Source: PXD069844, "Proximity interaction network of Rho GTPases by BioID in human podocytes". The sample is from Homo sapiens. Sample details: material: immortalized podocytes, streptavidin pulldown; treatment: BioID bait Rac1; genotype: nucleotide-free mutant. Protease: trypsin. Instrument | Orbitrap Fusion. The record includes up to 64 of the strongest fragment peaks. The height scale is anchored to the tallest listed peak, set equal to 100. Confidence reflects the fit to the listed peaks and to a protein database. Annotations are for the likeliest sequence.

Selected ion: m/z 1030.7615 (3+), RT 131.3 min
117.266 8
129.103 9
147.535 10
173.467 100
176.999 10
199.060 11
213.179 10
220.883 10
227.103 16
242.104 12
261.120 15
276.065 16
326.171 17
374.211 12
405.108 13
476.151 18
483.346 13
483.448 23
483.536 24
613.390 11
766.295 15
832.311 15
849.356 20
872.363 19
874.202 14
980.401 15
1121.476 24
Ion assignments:
129.10 → y1-H2O
276.07 → b2
326.17 → PEV internal
374.21 → PYI internal
405.11 → b3
476.15 → b4
766.30 → y6
832.31 → b7-NH3
849.36 → b7
980.40 → y8
1121.48 → y20^2
Best match: NC[Carboxymethyl]EAPYIPEVSSPTDTSNFDVDDDC[Carboxymethyl]LK, 0.60; none of these, 0.40